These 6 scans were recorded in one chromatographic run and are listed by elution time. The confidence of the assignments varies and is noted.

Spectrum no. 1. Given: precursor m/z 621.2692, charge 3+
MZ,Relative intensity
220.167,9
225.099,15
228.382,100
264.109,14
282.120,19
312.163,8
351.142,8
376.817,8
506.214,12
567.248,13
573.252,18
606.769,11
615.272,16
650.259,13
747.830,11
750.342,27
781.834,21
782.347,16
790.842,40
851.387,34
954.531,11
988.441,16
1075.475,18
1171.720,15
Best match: SGHSGSHHSHTTSQGRSD [fairly confident, 90%]
Precursor mass error: +0.5 ppm
Cleavages seen: 7 of 17
Source protein: Filaggrin (FLG, P20930)
Organism: Homo sapiens
What each peak is:
| m/z | ion |
|---|---|
| 225.099 | internal-HS |
| 264.109 | b3-H2O |
| 282.120 | b3 |
| 351.142 | b4-H2O |
| 506.214 | b10(2+) |
| 573.252 | y16(3+) |
| 606.769 | y11(2+) |
| 615.272 | precursor-H2O(3+) |
| 650.259 | b7 |
| 750.342 | y7 |
| 781.834 | y15-H2O(2+) |
| 790.842 | y15(2+) |
| 851.387 | y8 |
| 988.441 | y9 |
| 1075.475 | y10 |

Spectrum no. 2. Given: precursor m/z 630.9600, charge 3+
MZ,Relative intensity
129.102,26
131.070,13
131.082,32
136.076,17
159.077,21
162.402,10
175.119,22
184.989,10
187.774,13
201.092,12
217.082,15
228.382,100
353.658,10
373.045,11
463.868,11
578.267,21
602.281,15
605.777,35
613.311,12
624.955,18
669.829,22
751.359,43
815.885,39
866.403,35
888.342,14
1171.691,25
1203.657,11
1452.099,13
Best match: SATEYKNEEYQRSER as its M+1 isotope [fairly confident, 90%]
Cleavages seen: 6 of 14
Source protein: YTH domain-containing protein 1 (YTHDC1, Q96MU7)
Position in protein: 91-105
Organism: Homo sapiens
What each peak is:
| m/z | ion |
|---|---|
| 131.082 | a2 |
| 136.076 | imm(Y) |
| 159.077 | b2 |
| 175.119 | y1 |
| 217.082 | internal-SE |
| 605.777 | y9(2+) |
| 624.955 | precursor-NH3(3+) |
| 669.829 | y10(2+) |
| 751.359 | y11(2+) |
| 815.885 | y12(2+) |
| 866.403 | y13(2+) |

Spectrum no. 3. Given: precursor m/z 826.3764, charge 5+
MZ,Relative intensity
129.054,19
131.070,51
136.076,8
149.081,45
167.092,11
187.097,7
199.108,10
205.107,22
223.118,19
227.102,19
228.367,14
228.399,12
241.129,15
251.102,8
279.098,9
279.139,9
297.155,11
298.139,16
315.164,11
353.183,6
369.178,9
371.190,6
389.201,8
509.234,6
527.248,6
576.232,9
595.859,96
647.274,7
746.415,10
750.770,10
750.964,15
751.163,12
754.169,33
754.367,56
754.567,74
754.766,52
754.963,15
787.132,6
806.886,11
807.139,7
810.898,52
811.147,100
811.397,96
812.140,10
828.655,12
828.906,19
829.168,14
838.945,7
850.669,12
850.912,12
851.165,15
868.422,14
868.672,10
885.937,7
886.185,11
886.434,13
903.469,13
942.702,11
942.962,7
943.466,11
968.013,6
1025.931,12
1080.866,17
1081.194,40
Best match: AEPEAGEEQ(deam)AGDDRDSGGPVLQFDYEAVANRLFEMASR [doubtful, 30%]; alternatively AEPEAGEEQAGDDRDSGGPVLQ(deam)FDYEAVANRLFEMASR [doubtful, 20%]
What each peak is for the leading candidate:
| m/z | ion |
|---|---|
| 136.076 | imm(Y) |
| 298.139 | b3 |
| 828.906 | y14(2+) |
| 886.434 | y15(2+) |
| 943.466 | y25(3+) |

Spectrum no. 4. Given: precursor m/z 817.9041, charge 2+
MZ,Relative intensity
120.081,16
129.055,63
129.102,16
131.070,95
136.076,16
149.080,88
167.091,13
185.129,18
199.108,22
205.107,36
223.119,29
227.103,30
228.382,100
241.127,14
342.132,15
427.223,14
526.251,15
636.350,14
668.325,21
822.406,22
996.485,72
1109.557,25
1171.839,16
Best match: ALDPEISSGEGLRYQ [fairly confident, 90%]
Precursor mass error: -0.7 ppm
Cleavages seen: 6 of 14
Source protein: Desmocollin-1 (DSC1, Q08554)
Position in protein: 495-509
Organism: Homo sapiens
What each peak is:
| m/z | ion |
|---|---|
| 136.076 | imm(Y) |
| 185.129 | b2 |
| 342.132 | internal-DPE |
| 427.223 | internal-PEIS |
| 526.251 | b5 |
| 636.350 | y5 |
| 668.325 | y12(2+) |
| 822.406 | y7 |
| 996.485 | y9 |
| 1109.557 | y10 |

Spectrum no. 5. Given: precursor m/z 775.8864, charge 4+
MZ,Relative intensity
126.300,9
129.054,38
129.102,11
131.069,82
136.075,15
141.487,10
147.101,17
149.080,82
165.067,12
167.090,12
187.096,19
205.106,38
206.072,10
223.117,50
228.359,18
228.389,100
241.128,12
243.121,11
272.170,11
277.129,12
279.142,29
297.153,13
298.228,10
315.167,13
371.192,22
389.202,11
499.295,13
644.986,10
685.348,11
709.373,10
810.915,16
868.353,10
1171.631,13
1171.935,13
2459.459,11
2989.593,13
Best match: QPADLDSLEKLDPGGLLNSDHRVSHEEK as its M+1 isotope [doubtful, 35%]; alternatively QPADLDSLEKLDPGGLLN(deam)SDHRVSHEEK [doubtful, 20%]; alternatively Q(deam)PADLDSLEKLDPGGLLNSDHRVSHEEK [doubtful, 5%]
What each peak is for the leading candidate:
| m/z | ion |
|---|---|
| 129.102 | y1-H2O |
| 279.142 | b3-H2O |
| 297.153 | b3 |
| 810.915 | y14(2+) |

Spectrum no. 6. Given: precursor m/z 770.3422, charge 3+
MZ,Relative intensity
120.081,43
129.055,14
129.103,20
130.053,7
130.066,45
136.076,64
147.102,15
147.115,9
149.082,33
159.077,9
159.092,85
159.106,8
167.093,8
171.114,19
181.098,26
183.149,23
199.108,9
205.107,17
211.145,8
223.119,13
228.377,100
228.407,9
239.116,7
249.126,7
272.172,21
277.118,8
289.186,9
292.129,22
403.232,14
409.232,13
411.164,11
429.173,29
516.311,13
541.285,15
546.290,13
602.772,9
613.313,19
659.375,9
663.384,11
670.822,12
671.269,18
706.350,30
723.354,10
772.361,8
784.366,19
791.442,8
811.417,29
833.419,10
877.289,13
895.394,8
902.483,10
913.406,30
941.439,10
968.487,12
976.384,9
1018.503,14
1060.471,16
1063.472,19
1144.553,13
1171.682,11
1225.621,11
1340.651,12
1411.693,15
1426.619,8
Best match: YQKLGDEDNWFEINQHTGD [fairly confident, 90%]
Precursor mass error: +0.7 ppm
Cleavages seen: 7 of 18
Source protein: Desmocollin-1 (DSC1, Q08554)
Position in protein: 508-526
Organism: Homo sapiens
What each peak is:
| m/z | ion |
|---|---|
| 120.081 | imm(F) |
| 136.076 | imm(Y) |
| 159.092 | imm(W) |
| 292.129 | b2 |
| 411.164 | y4-H2O |
| 429.173 | y4 |
| 671.269 | y6 |
| 784.366 | y7 |
| 895.394 | y8-H2O |
| 913.406 | y8 |
| 1060.471 | y9 |
| 1063.472 | b9 |

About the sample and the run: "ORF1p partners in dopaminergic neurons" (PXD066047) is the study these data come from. Species listed for the study: Homo sapiens and Mus musculus. Enzymatic digestion was performed using trypsin. Recorded with HCD fragmentation (instrument: Orbitrap Exploris 480).